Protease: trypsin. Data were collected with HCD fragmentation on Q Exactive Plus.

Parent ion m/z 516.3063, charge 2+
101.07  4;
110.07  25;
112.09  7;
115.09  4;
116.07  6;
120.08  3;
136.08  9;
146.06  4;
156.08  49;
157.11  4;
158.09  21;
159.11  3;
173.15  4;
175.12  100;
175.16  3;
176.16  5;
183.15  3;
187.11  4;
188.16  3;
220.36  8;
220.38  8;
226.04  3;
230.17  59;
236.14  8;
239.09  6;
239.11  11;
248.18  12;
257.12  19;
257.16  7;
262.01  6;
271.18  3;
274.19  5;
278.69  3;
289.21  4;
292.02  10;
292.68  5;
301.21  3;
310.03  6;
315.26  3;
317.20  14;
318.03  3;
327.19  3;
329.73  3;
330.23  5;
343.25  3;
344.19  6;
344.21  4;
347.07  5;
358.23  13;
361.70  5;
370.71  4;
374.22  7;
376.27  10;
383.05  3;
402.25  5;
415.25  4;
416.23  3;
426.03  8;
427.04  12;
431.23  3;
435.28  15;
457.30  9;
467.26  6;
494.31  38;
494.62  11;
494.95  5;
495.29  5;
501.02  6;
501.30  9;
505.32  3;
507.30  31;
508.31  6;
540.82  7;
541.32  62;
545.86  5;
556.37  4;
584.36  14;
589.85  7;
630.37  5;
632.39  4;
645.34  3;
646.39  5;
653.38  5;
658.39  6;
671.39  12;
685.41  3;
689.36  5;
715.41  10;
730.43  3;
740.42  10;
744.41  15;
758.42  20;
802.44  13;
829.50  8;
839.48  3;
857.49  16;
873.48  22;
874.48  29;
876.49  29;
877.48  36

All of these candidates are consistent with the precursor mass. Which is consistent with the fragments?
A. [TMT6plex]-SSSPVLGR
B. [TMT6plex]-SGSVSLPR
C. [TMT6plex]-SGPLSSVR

C, [TMT6plex]-SGPLSSVR.

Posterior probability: 0.99
Peak identities:
  175.12 y(1) +R
  274.19 y(2) +V
  658.39 y(6)
  715.41 y(7) +G
  317.20 b(1) +[TMT6plex]-S
  374.22 b(2) +G
  584.36 b(4) +PL
  671.39 b(5) +S
  758.42 b(6) +S
  857.49 b(7) +V
  157.11 y(1)-H2O
  158.09 y(1)-NH3
  257.16 y(2)-NH3
  344.19 y(3)-NH3
  431.23 y(4)-NH3
  653.38 b(5)-H2O
  740.42 b(6)-H2O
  839.48 b(7)-H2O
  289.21 a(1)
  556.37 a(4)
  730.43 a(6)
  829.50 a(7)
  507.30 precursor-H2O++
  112.09 immonium R-NH3
  230.17 tag ion